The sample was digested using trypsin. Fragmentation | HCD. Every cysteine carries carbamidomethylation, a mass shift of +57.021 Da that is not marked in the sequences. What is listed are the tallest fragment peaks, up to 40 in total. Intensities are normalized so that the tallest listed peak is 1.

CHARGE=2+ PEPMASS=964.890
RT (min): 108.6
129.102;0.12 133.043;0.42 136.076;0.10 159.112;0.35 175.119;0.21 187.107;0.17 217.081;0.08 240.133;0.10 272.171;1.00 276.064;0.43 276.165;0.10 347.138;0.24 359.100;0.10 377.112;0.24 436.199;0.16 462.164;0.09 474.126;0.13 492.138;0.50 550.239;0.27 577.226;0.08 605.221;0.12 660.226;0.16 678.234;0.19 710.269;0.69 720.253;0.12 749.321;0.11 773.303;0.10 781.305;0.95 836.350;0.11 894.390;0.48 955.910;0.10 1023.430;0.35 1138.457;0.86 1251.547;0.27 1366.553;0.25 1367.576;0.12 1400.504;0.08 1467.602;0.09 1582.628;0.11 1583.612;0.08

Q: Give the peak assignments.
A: {"175.12": "y1+", "276.17": "y2+", "436.20": "y3+", "550.24": "y4+", "710.27": "y5+", "781.31": "y6+", "894.39": "y7+", "1023.43": "y8+", "1138.46": "y9+", "1251.55": "y10+", "1366.55": "y11+", "1467.60": "y12+", "1582.63": "y13+", "187.11": "b2+", "347.14": "b3+", "462.16": "b4+", "678.23": "b6+", "660.23": "b6-H2O+", "773.30": "b7-H2O+", "159.11": "a2+", "217.08": "DT internal", "276.06": "CD internal", "359.10": "CDT-H2O internal", "377.11": "CDT internal", "492.14": "CDTD internal", "133.04": "Imm-C(cam)"}

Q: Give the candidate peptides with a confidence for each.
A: SVCDTDIDELACNCTR (confident, 99%)

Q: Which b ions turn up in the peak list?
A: b2, b3, b4 and b6.

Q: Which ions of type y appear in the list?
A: y1, y2, y3, y4, y5, y6, y7, y8, y9, y10, y11, y12 and y13.